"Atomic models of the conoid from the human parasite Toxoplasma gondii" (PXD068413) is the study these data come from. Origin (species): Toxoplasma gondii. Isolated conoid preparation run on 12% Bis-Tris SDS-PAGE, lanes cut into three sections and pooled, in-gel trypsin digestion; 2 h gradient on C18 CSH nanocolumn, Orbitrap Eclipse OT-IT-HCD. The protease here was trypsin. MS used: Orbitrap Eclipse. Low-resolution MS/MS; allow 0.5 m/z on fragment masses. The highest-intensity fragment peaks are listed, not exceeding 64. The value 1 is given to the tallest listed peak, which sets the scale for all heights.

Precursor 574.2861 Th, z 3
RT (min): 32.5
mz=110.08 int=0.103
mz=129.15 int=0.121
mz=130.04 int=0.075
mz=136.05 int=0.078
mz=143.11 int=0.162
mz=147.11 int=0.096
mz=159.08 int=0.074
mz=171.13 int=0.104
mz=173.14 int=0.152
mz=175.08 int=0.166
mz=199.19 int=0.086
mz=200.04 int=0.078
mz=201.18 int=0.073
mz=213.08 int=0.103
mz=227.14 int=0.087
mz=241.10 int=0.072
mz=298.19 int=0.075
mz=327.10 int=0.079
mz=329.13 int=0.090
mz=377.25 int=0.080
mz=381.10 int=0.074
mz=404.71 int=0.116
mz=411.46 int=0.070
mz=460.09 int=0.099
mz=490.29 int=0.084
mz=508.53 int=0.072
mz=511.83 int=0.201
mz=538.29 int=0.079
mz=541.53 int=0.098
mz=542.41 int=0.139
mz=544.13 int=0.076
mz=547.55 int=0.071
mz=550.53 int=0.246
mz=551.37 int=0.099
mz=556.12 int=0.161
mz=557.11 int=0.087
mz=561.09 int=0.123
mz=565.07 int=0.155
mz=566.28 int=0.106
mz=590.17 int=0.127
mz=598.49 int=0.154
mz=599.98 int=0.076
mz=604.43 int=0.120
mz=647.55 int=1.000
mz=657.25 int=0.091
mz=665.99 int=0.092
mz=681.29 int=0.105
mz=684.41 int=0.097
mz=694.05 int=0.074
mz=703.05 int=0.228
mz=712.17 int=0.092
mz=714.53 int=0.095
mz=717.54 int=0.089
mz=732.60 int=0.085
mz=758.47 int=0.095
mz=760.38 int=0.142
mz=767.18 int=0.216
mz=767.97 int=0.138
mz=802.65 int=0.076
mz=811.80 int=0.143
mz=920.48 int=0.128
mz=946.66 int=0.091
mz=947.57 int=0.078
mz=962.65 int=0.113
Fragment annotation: {"y1 +R": 175.08, "y3 +SD": 377.25, "y4 +L": 490.29, "y9": 962.65, "y10^2 +H": 550.53, "y12^2 +PP": 647.55, "y13^2 +E": 712.17, "y15^2 +AQ": 811.80, "b2 +VA": 171.13, "y6-NH3": 657.25, "a2": 143.11, "y15^3 or y10-H2O^2": 541.53, "imm H": 110.08}
Candidate: VAQEPPHGAC[Carbamidomethyl]LALSDR [near certain]
Calculated monoisotopic mass: 1719.8363 Da
Explained intensity: 32%
Bond coverage: 9 of 15
Source protein: Endonuclease/exonuclease/phosphatase family protein (TGME49_293190, A0A125YFF2)
Location: 61-76
Organism: Toxoplasma gondii
Measured neutral mass: 1719.836 Da